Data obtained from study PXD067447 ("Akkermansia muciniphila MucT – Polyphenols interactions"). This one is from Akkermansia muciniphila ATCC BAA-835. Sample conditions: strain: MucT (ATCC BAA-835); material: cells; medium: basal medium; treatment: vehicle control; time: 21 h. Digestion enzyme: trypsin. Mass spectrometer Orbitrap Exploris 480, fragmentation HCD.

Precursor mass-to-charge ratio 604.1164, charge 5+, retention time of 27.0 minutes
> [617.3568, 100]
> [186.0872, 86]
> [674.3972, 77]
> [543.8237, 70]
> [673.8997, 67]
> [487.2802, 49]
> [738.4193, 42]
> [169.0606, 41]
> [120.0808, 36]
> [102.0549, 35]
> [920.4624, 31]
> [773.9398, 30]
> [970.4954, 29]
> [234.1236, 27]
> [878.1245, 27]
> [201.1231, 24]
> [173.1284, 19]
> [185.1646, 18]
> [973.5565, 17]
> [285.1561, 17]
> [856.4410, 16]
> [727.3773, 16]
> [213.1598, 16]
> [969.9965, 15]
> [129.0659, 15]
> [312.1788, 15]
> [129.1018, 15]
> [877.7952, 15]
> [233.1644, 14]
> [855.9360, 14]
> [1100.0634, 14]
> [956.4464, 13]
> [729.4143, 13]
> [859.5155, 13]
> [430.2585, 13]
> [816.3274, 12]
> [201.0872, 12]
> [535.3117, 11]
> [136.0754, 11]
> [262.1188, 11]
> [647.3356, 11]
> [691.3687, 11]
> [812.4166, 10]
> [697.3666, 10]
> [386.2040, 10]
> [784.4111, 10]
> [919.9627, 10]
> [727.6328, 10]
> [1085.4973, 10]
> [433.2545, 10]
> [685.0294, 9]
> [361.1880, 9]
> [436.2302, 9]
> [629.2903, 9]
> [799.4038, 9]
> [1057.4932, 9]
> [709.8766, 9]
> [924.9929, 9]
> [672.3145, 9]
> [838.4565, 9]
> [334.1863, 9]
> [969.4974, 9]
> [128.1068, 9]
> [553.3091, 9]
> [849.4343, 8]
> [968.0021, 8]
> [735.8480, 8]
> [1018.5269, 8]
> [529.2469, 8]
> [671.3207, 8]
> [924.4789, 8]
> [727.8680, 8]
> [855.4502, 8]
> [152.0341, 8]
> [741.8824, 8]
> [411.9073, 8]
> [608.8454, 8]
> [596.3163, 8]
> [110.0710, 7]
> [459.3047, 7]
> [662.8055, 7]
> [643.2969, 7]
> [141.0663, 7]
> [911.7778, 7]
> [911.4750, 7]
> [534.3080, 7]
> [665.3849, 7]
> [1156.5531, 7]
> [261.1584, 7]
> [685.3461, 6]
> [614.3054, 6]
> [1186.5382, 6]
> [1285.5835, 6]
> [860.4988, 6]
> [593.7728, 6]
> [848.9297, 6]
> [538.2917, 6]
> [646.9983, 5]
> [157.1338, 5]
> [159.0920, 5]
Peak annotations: y11++ 617.3568 | b2+ 186.0872 | y6+ 674.3972 | y10++ 543.8237 | y12++ 673.8997 | y9++ 487.2802 | y13++ 738.4193 | b2-NH3+ 169.0606 | imm. F 120.0808 | imm. E 102.0549 | y14++ 773.9398 | y24+++ isotope 878.1245 | int(VT) 201.1231 | int(VT-CO) 173.1284 | y9+ 973.5565 | b3+ 285.1561 | y1-H2O+ 129.1018 | y24+++ 877.7952 | int(LF-CO) 233.1644 | y20++ 1100.0634 | y13-H2O++ 729.4143 | y8+ 859.5155 | y8++ 430.2585 | int(EA) 201.0872 | y10-NH3++ 535.3117 | imm. Y 136.0754 | y22+++ 812.4166 | int(PVHVYT) 697.3666 | b4+ 386.2040 | int(PVHV) 433.2545 | y15++ 838.4565 | int(PVH) 334.1863 | y18++ 968.0021 | b14++ 735.8480 | y19++ 1018.5269 | b13++ 671.3207 | y17++ 924.4789 | y11+++ 411.9073 | y11-NH3++ 608.8454 | int(PVHVY) 596.3163 | imm. H 110.0710 | y4+ 459.3047 | y25+++ 911.4750 | y12-NH3++ 665.3849 | int(LF) 261.1584
Proposed sequence: GQVTPVHVYTSGDEAELFLNGKSQGVRK (0.99)
Formula: C132H210N38O43
Explained intensity: 64%
Backbone bonds with an ion: 18 of 27
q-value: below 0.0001
From protein: Glycoside hydrolase family 2 sugar binding (Amuc_0290, B2UMS6)
Protein positions: 798-825
Organism: Akkermansia muciniphila
Precursor neutral mass: 3015.546 Da
Order not fixed by the main ion series: G1-Q2, P5-V6, H7-V8, G12-D13, G21-K22, S23-Q24, G25-K28